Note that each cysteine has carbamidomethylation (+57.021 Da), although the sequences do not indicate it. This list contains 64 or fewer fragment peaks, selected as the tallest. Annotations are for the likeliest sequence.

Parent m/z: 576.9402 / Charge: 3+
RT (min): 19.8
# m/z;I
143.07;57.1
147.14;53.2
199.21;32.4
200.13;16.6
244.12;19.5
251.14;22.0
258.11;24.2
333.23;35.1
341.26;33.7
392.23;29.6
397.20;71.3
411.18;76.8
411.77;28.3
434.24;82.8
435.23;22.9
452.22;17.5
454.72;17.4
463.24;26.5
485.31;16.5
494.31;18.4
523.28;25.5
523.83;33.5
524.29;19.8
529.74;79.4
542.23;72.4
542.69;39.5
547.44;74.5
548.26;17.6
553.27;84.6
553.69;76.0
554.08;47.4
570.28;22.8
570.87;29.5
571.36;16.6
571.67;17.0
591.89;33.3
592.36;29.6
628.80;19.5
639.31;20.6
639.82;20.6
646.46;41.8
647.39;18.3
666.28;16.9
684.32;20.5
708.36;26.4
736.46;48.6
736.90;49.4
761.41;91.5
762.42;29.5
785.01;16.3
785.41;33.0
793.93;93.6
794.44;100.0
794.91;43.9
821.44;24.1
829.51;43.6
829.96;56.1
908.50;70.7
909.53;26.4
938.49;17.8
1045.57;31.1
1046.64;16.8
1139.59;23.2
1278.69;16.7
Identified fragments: 143.07 b2; 147.14 y1; 258.11 b3; 333.23 y3; 411.18 b8++; 434.24 y4; 435.23 y4 isotope; 452.22 b5; 454.72 y8++; 523.28 y9++; 529.74 y14+++; 542.23 b10++; 547.44 y5; 548.26 y5 isotope; 553.27 b6; 553.69 y15+++; 591.89 b11++; 639.31 y11++ or b12-H2O++; 646.46 y6; 647.39 y6 isotope; 666.28 b7-H2O; 684.32 b7; 736.46 y13++; 761.41 y7; 762.42 y7 isotope; 785.01 y14-H2O++; 793.93 y14++; 821.44 b8; 829.51 y15++; 908.50 y8; 909.53 y8 isotope; 1045.57 y9; 1046.64 y9 isotope
Assignment: AADGHTMHFDVITGEK
Chance of being right: 0.99
Theoretical neutral mass: 1727.7937 Da
Mass error: +2.9 ppm
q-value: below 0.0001
Source protein: DUF2024 domain-containing protein (Nmar_1229, A9A1E6)
Measured neutral mass: 1727.799 Da

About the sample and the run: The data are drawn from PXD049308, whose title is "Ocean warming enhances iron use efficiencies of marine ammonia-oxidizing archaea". The sample under study is from Nitrosopumilus maritimus SCM1. Recorded for this sample: strain: SCM1; material: whole cells; medium: trace metal clean medium with 1 mM ammonia. The sample was digested using trypsin. Run on Orbitrap Fusion. Fragment masses are of low resolution, good to about 0.5 m/z.